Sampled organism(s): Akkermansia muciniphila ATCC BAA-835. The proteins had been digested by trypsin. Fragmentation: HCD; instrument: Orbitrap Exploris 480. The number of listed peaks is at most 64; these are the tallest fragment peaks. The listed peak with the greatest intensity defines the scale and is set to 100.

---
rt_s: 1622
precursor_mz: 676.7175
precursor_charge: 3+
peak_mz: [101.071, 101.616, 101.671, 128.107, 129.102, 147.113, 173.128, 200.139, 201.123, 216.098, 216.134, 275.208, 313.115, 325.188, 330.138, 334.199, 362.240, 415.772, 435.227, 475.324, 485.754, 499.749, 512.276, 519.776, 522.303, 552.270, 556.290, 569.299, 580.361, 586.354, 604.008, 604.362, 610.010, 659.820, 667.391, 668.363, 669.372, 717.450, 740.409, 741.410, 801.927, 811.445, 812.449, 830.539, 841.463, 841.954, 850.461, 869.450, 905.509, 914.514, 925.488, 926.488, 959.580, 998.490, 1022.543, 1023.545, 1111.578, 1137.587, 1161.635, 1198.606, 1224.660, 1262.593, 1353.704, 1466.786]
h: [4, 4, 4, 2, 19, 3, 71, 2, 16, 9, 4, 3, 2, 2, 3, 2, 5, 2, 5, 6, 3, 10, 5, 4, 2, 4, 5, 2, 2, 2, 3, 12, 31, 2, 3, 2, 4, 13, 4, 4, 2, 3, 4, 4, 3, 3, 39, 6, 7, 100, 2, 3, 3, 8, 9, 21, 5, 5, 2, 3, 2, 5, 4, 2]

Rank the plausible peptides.
1) TVPVRNLSSDELLELSKK [secure, 99%]

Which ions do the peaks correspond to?
- y1 +K, 147.11
- y2 +K, 275.21
- y3 +S, 362.24
- y4 +L, 475.32
- y5 +E, 604.36
- y6 +L, 717.45
- y7 +L, 830.54
- y7 2+, 415.77
- y8 +E, 959.58
- y10 +SD, 1161.64
- y16 2+, 914.51
- y16 3+, 610.01
- b2 +TV, 201.12
- b6, 667.39
- b6 2+, 334.20
- b11, 1198.61
- y1-H2O, 129.10
- y5-H2O, 586.35
- y16-H2O 2+, 905.51
- b6-H2O 2+, 325.19
- a2, 173.13
- int(SK), 216.13
- int(PVRNL), 580.36
Likely also present: TNNPNAAFLAYR, charge 2, m/z 676.34; its peaks: b2 216.10, b3 330.14, y4 522.30, y5 669.37, y6 740.41, y7 811.45, y8 925.49, y9 1022.54